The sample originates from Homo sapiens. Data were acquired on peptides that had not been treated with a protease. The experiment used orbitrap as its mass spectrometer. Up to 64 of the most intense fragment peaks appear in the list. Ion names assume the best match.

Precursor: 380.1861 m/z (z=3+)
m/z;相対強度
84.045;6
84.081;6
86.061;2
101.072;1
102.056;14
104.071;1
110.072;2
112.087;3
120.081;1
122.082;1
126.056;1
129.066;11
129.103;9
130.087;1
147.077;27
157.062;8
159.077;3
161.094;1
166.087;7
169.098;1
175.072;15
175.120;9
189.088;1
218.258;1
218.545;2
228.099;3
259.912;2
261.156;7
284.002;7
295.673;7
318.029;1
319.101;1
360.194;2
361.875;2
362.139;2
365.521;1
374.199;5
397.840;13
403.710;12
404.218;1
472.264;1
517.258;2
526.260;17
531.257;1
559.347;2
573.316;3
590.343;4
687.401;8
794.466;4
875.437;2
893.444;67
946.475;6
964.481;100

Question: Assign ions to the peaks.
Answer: 964.481 = y9, 893.444 = y8, 147.077 = a2, 526.260 = y10²⁺, 175.072 = b2, 102.056 = immonium E, 403.710 = y7²⁺, 175.120 = y1, 157.062 = b2-H2O, 295.673 = y5²⁺, 84.045 = immonium E-H2O, 946.475 = y9-H2O, 590.343 = y5, 159.077 = int SA, 112.087 = immonium R-NH3, 573.316 = y5-NH3, 228.099 = b3-H2O, 517.258 = y10-H2O²⁺, 875.437 = y8-H2O, 360.194 = y6²⁺, 472.264 = y4-NH3

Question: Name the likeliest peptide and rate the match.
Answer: SSASSETGTRR
Conf.: 0.99